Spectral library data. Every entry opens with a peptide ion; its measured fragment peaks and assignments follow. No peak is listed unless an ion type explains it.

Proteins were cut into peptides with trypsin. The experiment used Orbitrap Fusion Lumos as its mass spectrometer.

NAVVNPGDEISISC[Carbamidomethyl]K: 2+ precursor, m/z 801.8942
<peaks>
<147.113, 82> = y1,
<158.092, 256> = a2,
<171.113, 73> = internal AV,
<186.087, 488> = b2,
<199.144, 41> = internal VV,
<201.123, 57> = internal IS,
<257.160, 119> = a3,
<267.145, 60> = b3-H2O,
<268.129, 129> = b3-NH3,
<270.109, 150> = internal PGD,
<285.156, 778> = b3,
<307.143, 116> = y2,
<384.225, 49> = b4,
<394.176, 296> = y3,
<399.150, 215> = internal PGDE,
<507.255, 116> = y4,
<512.234, 121> = internal PGDEI,
<553.260, 73> = y10++,
<594.292, 400> = y5,
<599.268, 140> = internal PGDEIS,
<707.373, 121> = y6,
<836.416, 89> = y7,
<951.437, 43> = y8,
<1008.461, 176> = y9,
<1087.505, 116> = y10-H2O,
<1105.516, 1000> = y10,
<1201.550, 51> = y11-H2O,
<1219.563, 382> = y11,
<1318.629, 164> = y12
</peaks>
Match probability: 0.99

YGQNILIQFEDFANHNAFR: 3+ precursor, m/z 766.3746
<peaks>
<175.119, 158> = y1,
<199.180, 147> = internal IL-CO,
<200.140, 106> = internal NI-CO,
<221.091, 80> = b2,
<227.175, 86> = internal IL,
<228.134, 114> = internal NI,
<242.149, 132> = internal IQ,
<276.135, 59> = internal QF,
<300.129, 92> = internal GQN,
<341.217, 84> = internal NIL,
<349.150, 88> = b3,
<355.234, 132> = internal LIQ,
<392.144, 54> = internal FED,
<393.219, 114> = y3,
<446.167, 71> = b4-NH3,
<463.193, 81> = b4,
<507.266, 115> = y4,
<559.255, 57> = b5-NH3,
<576.279, 89> = b5,
<627.290, 51> = y5-NH3,
<644.326, 279> = y5,
<672.327, 62> = b6-NH3,
<741.341, 73> = y6-NH3,
<748.343, 118> = y12++,
<758.365, 368> = y6,
<829.398, 286> = y7,
<976.464, 429> = y8,
<1074.468, 67> = y9-NH3,
<1091.497, 503> = y9,
<1203.521, 69> = y10-NH3,
<1220.539, 454> = y10,
<1350.583, 148> = y11-NH3,
<1367.603, 1000> = y11,
<1477.652, 313> = y12-H2O,
<1478.642, 476> = y12-NH3,
<1495.666, 206> = y12,
<1608.750, 216> = y13
</peaks>
Match probability: 0.99

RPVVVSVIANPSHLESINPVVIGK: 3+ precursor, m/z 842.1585
<peaks>
<169.134, 48> = internal PV-CO,
<186.124, 36> = y2-H2O,
<197.129, 47> = internal PV,
<204.134, 187> = y2,
<212.103, 15> = internal NP,
<251.150, 23> = internal HL,
<296.197, 54> = internal PVV,
<310.698, 16> = b6-H2O++,
<311.172, 28> = internal NPV,
<315.167, 12> = internal SIN,
<317.219, 149> = y3,
<322.151, 16> = internal PSH,
<410.241, 22> = internal NPVV,
<416.288, 75> = y4,
<435.235, 12> = internal PSHL,
<452.301, 18> = b4,
<551.367, 28> = b5,
<564.278, 28> = internal PSHLE,
<612.409, 78> = y6,
<620.389, 47> = b6-H2O,
<638.401, 66> = b6,
<651.314, 19> = internal PSHLES,
<709.473, 74> = a7,
<719.458, 55> = b7-H2O,
<726.445, 38> = y7,
<726.925, 12> = b14-NH3++,
<737.468, 303> = b7,
<822.555, 68> = a8,
<834.965, 31> = b16-NH3++,
<850.552, 212> = b8,
<891.508, 34> = b17-NH3++,
<893.593, 64> = a9,
<921.590, 257> = b9,
<926.565, 35> = y9,
<1007.636, 106> = a10,
<1018.606, 58> = b10-NH3,
<1035.632, 587> = b10,
<1055.093, 31> = b20++,
<1055.605, 74> = y10,
<1132.679, 20> = b11,
<1168.702, 48> = y11,
<1175.698, 16> = y23-H2O++,
<1184.695, 32> = y23++,
<1189.690, 16> = b23++,
<1191.720, 164> = a12,
<1201.700, 171> = b12-H2O,
<1219.719, 303> = b12,
<1305.752, 43> = y12,
<1338.766, 208> = b13-H2O,
<1356.781, 246> = b13,
<1392.776, 17> = y13,
<1469.873, 264> = b14,
<1570.905, 29> = a15,
<1580.878, 41> = b15-H2O,
<1598.892, 487> = b15,
<1657.941, 44> = a16,
<1667.919, 564> = b16-H2O,
<1685.937, 535> = b16,
<1771.023, 80> = a17,
<1781.005, 368> = b17-H2O,
<1799.026, 143> = b17,
<1885.073, 118> = a18,
<1895.049, 202> = b18-H2O,
<1913.063, 1000> = b18,
<1992.108, 23> = b19-H2O,
<2010.105, 88> = b19,
<2208.268, 17> = b21
</peaks>
Match probability: 0.99